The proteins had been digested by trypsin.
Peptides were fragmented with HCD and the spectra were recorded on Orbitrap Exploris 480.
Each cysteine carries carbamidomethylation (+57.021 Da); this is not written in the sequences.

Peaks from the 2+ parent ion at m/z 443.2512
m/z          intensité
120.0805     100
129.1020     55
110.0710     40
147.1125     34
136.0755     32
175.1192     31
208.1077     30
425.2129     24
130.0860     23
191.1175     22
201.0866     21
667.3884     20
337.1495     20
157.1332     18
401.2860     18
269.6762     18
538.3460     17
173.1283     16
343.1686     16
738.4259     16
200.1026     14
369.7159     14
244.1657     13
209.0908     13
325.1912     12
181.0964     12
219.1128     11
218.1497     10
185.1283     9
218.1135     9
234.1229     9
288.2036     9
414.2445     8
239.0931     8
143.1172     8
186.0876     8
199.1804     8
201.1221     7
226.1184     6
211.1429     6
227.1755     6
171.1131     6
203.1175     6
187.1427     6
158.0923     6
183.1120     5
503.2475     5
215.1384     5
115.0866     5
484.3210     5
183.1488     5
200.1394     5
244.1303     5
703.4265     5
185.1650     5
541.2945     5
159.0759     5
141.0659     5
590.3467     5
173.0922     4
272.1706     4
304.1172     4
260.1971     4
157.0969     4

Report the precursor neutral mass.
Neutral mass: 884.488 Da; formula: (m/z − 1.00728) × 2.

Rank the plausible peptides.
  FAEHLIR	near certain

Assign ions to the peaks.
immonium H at 110.0710; immonium F at 120.0805; y1-NH3 at 158.0923; y1 at 175.1192; a2 at 191.1175; b2 at 219.1128; y4^2 at 269.6762; y2 at 288.2036; y5-H2O^2 at 325.1912; y6^2 at 369.7159; y3 at 401.2860; y4 at 538.3460; y5 at 667.3884; y6 at 738.4259

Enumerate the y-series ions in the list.
y1, y2, y3, y4, y5 and y6.

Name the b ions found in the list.
b2.

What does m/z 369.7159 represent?
The peak at m/z 369.7159 is y6^2: the last 6 residues (AEHLIR), charge 2+.

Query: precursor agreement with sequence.
Taking 443.2507 as the calculated m/z, the error equals +1.1 ppm.